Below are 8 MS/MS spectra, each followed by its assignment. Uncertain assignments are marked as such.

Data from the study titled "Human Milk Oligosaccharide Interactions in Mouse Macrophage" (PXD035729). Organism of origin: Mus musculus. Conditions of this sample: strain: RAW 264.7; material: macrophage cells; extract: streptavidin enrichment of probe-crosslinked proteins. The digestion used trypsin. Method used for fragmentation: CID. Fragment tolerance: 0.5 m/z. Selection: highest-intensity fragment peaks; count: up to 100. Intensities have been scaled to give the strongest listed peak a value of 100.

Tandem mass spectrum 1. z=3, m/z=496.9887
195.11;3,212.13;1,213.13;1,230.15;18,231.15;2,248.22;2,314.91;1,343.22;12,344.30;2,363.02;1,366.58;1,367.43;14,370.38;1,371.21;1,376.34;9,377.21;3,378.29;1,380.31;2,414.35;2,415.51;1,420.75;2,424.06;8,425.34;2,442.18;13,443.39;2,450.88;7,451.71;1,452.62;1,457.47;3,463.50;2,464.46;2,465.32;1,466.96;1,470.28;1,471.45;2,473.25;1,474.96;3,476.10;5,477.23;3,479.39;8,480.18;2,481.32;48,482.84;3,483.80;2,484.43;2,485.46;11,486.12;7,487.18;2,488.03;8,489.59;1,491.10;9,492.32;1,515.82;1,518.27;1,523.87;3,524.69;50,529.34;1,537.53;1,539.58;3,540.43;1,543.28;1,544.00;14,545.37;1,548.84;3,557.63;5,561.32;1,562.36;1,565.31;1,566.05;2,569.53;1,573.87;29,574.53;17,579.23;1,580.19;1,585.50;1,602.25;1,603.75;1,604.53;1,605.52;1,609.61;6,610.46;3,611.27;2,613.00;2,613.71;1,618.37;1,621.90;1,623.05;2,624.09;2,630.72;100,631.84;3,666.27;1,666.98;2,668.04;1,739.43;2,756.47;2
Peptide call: TQLVSNLK[+229.1629]K[+229.1629] (prob. 99%)
Theoretical neutral mass: 1487.9441 Da | Backbone bonds with an ion: 7 of 8 | Taxon: Mus musculus
Fragment matches: 376.34 -> y1; 367.43 -> y2 2+; 424.06 -> y3 2+; 481.32 -> y4 2+; 524.69 -> y5 2+; 573.87 -> y6 2+; 630.72 -> y7 2+; 230.15 -> b2; 343.22 -> b3; 442.18 -> b4; 491.10 -> precursor-H2O 3+; 377.21 -> y1 M+1

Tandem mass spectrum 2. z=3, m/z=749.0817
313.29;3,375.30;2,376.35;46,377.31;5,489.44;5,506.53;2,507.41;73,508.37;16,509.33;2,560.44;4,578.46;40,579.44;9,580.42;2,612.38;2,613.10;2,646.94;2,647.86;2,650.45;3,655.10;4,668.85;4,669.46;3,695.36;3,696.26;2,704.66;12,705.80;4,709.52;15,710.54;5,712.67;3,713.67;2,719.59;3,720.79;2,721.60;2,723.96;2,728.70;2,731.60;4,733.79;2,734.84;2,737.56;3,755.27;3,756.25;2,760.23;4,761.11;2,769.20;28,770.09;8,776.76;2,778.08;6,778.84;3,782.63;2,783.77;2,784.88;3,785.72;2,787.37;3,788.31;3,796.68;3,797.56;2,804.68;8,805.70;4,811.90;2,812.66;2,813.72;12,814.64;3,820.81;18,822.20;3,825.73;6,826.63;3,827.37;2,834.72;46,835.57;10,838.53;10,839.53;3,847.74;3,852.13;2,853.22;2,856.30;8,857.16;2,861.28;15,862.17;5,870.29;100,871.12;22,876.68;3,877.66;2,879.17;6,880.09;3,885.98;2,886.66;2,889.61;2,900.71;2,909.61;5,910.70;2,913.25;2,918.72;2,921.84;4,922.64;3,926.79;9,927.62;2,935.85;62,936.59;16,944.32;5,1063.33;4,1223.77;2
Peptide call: LLVEHQGVSFLLAEMAMK[+229.1629] (prob. 99%)
Theoretical neutral mass: 2244.2213 Da | Backbone bonds with an ion: 8 of 17 | Taxon: Mus musculus
Fragment matches: 376.35 -> y1; 507.41 -> y2; 578.46 -> y3; 709.52 -> y4; 838.53 -> y5; 909.61 -> y6; 876.68 -> b8; 1223.77 -> b11; 612.38 -> b11 2+; 704.66 -> b13 2+; 769.20 -> b14 2+; 834.72 -> b15 2+; 870.29 -> b16 2+; 935.85 -> b17 2+; 560.44 -> y3-H2O; 861.28 -> b16-H2O 2+; 926.79 -> b17-H2O 2+; 377.31 -> y1 M+1; 508.37 -> y2 M+1; 579.44 -> y3 M+1; 710.54 -> y4 M+1; 839.53 -> y5 M+1; 910.70 -> y6 M+1

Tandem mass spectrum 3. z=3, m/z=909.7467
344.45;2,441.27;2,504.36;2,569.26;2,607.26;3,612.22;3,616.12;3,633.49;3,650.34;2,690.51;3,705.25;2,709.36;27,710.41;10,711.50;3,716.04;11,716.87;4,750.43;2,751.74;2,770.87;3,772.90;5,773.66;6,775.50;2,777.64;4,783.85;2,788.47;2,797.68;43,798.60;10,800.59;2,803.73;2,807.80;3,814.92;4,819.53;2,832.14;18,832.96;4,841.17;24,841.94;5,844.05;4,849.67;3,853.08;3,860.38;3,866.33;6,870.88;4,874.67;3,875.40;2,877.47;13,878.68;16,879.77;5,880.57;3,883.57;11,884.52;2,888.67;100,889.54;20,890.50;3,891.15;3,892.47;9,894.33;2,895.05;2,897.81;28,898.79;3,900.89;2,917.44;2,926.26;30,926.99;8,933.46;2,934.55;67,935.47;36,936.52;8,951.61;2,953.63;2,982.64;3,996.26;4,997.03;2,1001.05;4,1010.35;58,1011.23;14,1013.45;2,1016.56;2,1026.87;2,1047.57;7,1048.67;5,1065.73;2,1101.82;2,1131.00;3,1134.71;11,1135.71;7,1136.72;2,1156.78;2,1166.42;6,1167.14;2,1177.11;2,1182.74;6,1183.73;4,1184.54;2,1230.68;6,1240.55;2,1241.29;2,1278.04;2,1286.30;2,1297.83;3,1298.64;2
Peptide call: [+229.1629]-NSMHVDMADEAYSIGPAPSQQSY (prob. 99%)
Theoretical neutral mass: 2726.2155 Da | Backbone bonds with an ion: 7 of 22 | Taxon: Mus musculus
Fragment matches: 709.36 -> y6; 877.47 -> y8; 934.55 -> y9; 1047.57 -> y10; 1134.71 -> y11; 1297.83 -> y12; 1230.68 -> b9; 716.04 -> b11 2+; 797.68 -> b12 2+; 841.17 -> b13 2+; 897.81 -> b14 2+; 926.26 -> b15 2+; 1010.35 -> b17 2+; 832.14 -> b13-H2O 2+; 888.67 -> b14-H2O 2+; 710.41 -> y6 M+1; 935.47 -> y9 M+1; 1048.67 -> y10 M+1; 1135.71 -> y11 M+1; 1298.64 -> y12 M+1

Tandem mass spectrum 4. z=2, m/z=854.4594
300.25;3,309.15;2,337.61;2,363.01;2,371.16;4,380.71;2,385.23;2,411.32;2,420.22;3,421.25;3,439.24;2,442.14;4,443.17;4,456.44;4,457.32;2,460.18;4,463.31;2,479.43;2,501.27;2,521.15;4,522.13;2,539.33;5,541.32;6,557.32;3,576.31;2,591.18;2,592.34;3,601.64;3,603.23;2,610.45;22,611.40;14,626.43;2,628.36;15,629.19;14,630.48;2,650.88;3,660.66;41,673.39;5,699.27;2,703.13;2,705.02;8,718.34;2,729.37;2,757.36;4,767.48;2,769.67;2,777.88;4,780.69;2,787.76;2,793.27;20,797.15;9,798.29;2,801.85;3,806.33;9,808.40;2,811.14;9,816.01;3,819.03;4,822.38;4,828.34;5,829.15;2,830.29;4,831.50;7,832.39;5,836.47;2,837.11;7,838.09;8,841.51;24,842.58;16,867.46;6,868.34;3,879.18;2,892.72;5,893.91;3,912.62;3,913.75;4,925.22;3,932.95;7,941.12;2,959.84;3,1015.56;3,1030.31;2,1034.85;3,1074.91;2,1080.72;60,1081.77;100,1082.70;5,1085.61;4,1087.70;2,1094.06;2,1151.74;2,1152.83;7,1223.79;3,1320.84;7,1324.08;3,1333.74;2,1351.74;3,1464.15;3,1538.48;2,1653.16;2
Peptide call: SETAPAAPAAPAPAEK[+229.1629] (prob. 99%)
Theoretical neutral mass: 1706.9042 Da | Backbone bonds with an ion: 8 of 15 | Taxon: Mus musculus
Fragment matches: 576.31 -> y3; 673.39 -> y4; 841.51 -> y6; 912.62 -> y7; 1080.72 -> y9; 660.66 -> y12 2+; 811.14 -> y15 2+; 557.32 -> b6; 628.36 -> b7; 867.46 -> b10; 300.25 -> b3-H2O; 371.16 -> b4-H2O; 539.33 -> b6-H2O; 610.45 -> b7-H2O; 842.58 -> y6 M+1; 868.34 -> b10 M+1

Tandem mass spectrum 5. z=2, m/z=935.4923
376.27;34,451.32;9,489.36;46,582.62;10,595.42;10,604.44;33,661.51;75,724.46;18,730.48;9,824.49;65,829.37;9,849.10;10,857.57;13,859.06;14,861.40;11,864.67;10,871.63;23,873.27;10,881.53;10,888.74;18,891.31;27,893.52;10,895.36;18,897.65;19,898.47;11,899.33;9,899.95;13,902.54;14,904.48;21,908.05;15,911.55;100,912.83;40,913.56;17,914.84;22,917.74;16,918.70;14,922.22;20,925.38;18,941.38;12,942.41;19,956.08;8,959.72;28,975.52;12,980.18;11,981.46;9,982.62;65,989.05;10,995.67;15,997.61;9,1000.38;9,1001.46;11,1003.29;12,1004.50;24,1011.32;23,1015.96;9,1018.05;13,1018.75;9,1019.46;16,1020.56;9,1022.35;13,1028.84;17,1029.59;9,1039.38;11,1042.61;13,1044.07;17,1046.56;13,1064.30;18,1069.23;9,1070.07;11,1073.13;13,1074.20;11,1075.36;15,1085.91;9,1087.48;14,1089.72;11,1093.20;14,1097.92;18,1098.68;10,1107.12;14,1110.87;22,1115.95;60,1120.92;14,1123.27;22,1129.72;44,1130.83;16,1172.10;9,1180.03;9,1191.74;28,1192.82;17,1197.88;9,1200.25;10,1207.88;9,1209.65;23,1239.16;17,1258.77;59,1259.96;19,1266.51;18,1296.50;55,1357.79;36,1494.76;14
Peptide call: LNEGVVEFASYGDLK[+229.1629] (prob. 99%)
Theoretical neutral mass: 1868.9723 Da | Backbone bonds with an ion: 10 of 14 | Taxon: Mus musculus
Fragment matches: 376.27 -> y1; 489.36 -> y2; 604.44 -> y3; 661.51 -> y4; 824.49 -> y5; 911.55 -> y6; 982.62 -> y7; 1129.72 -> y8; 1258.77 -> y9; 1357.79 -> y10; 1046.56 -> b10; 1209.65 -> b11; 1494.76 -> b14; 893.52 -> y6-H2O; 595.42 -> b6-NH3; 724.46 -> b7-NH3; 1130.83 -> y8 M+1; 1259.96 -> y9 M+1

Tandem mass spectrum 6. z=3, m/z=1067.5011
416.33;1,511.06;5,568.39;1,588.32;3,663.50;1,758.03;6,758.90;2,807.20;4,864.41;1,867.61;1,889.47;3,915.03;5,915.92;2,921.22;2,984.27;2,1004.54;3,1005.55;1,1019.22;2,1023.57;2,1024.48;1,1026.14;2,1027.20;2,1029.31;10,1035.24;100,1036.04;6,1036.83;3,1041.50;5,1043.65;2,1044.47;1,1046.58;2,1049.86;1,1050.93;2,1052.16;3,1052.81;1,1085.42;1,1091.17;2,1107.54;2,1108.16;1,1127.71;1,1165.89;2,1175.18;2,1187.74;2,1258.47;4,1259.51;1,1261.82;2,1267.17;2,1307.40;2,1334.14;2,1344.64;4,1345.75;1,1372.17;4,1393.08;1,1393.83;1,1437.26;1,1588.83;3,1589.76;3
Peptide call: [+229.1629]-ADGDWDDQEVLDYFS[+79.9663]DK[+229.1629]ESAK[+229.1629] (prob. 95%)
Theoretical neutral mass: 3199.4843 Da | Backbone bonds with an ion: 7 of 20 | Taxon: Mus musculus
Fragment matches: 511.06 -> y5 2+; 807.20 -> y9 2+; 921.22 -> y11 2+; 588.32 -> b4; 889.47 -> b6; 1004.54 -> b7; 1588.83 -> b12; 1091.17 -> b16 2+; 1334.14 -> b18 2+; 758.03 -> y9-H3PO4 2+; 1026.14 -> y13-H2O 2+; 1107.54 -> y15-H3PO4 2+; 1258.47 -> y17-H3PO4 2+; 1005.55 -> b7 M+1; 1589.76 -> b12 M+1

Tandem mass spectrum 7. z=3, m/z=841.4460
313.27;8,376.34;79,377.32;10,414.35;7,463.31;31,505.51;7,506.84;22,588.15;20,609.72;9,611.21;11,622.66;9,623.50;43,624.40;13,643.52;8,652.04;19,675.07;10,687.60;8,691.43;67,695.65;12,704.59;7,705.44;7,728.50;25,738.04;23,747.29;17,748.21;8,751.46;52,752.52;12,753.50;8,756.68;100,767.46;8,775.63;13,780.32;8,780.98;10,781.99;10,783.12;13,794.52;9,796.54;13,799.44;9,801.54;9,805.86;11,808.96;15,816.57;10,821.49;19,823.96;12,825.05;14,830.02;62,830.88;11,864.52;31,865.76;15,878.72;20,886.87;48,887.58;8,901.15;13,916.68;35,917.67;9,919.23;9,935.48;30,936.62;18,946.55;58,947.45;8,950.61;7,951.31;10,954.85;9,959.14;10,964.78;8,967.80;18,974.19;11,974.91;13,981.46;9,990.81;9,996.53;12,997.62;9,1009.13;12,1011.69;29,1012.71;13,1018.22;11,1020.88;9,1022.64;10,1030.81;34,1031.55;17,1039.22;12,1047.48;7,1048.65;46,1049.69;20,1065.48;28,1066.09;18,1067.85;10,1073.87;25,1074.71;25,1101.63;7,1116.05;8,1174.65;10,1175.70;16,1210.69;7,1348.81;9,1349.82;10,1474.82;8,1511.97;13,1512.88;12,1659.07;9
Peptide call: [+229.1629]-AIGGYPFLN[+0.9840]GQYFIQC[+57.0215]SK[+229.1629] (prob. 90%)
Theoretical neutral mass: 2521.3081 Da | Backbone bonds with an ion: 12 of 17 | Taxon: Mus musculus
Fragment matches: 376.34 -> y1; 463.31 -> y2; 623.50 -> y3; 751.46 -> y4; 864.52 -> y5; 1011.69 -> y6; 1174.65 -> y7; 652.04 -> y8 2+; 1474.82 -> y10; 738.04 -> y10 2+; 794.52 -> y11 2+; 916.68 -> y13 2+; 414.35 -> b2; 691.43 -> b5; 935.48 -> b7; 1048.65 -> b8; 611.21 -> b10 2+; 1348.81 -> b11; 675.07 -> b11 2+; 756.68 -> b12 2+; 830.02 -> b13 2+; 886.87 -> b14 2+; 950.61 -> b15 2+; 1030.81 -> b16 2+; 377.32 -> y1 M+1; 624.40 -> y3 M+1; 752.52 -> y4 M+1; 936.62 -> b7 M+1; 1012.71 -> y6 M+1; 1049.69 -> b8 M+1

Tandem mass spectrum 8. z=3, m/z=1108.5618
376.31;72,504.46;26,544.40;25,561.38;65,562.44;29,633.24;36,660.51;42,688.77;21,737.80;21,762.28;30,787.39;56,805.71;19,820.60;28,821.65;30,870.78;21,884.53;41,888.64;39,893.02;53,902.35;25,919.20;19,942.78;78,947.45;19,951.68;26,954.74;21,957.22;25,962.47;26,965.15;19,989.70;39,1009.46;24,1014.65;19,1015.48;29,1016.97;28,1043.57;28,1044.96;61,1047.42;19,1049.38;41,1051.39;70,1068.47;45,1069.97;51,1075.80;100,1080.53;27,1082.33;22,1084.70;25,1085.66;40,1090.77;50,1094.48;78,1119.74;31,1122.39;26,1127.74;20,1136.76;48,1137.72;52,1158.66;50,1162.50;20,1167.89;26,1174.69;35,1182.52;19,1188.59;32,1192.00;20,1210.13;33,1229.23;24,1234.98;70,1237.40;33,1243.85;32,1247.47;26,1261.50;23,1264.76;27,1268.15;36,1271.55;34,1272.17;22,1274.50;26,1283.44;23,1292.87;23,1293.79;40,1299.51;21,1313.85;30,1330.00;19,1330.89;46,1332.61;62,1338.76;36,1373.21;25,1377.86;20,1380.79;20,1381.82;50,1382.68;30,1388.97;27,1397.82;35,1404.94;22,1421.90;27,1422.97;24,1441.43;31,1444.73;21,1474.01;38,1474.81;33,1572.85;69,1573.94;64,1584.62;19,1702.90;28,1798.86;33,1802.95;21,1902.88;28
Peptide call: [+229.1629]-ELPQ[+0.9840]EEEEEMVETVEGVFTEVVGQK[+229.1629] (prob. 50%); or [+229.1629]-ELPQEEEEEMVETVEGVFTEVVGQK[+229.1629] at M+1 (prob. 40%)
A deamidated peptide is hard to tell from a heavier isotope of the unmodified one.
Taxon: Mus musculus
Fragment matches (best match): 376.31 -> y1; 504.46 -> y2; 561.38 -> y3; 660.51 -> y4; 888.64 -> y6; 989.70 -> y7; 1136.76 -> y8; 1292.87 -> y10; 1421.90 -> y11; 1313.85 -> y21 2+; 1085.66 -> b7; 1702.90 -> b12; 902.35 -> b13 2+; 1902.88 -> b14; 1044.96 -> b16 2+; 1094.48 -> b17 2+; 1283.44 -> b20 2+; 1332.61 -> b21 2+; 544.40 -> y3-NH3; 1404.94 -> y11-NH3; 1373.21 -> b22-H2O 2+; 562.44 -> y3 M+1; 1422.97 -> y11 M+1